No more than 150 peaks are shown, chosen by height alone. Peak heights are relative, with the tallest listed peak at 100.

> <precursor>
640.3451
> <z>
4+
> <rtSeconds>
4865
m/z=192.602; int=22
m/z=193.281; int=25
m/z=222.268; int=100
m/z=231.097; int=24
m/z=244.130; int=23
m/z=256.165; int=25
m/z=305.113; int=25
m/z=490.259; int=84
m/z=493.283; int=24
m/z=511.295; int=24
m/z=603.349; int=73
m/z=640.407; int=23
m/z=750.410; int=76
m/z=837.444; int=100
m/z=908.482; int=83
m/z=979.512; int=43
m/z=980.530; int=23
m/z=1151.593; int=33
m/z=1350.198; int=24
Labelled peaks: 490.259 y4 | 603.349 y5 | 750.410 y6 | 837.444 y7 | 908.482 y8 | 979.512 y9 | 1151.593 y11 | 256.165 b3 | 231.097 internal-TE | 244.130 internal-ATA
Sequence: AALTTALTLGTETYATAASFLNTQK
Assignment confidence: very likely
PTMs: none
Mass error: +9.3 ppm
Bonds covered: 8 of 24
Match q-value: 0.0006
Organism: Sordaria macrospora
Order not shown by the fragments: A1-L3, T4-Y14, A15-T16, N22-K25

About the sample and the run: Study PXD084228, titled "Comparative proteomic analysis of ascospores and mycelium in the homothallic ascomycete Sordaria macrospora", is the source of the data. The sample comes from Sordaria macrospora. Conditions of this sample: genotype: wild type; medium: SWG medium. enzyme=trypsin. These are HCD spectra acquired on Q Exactive HF.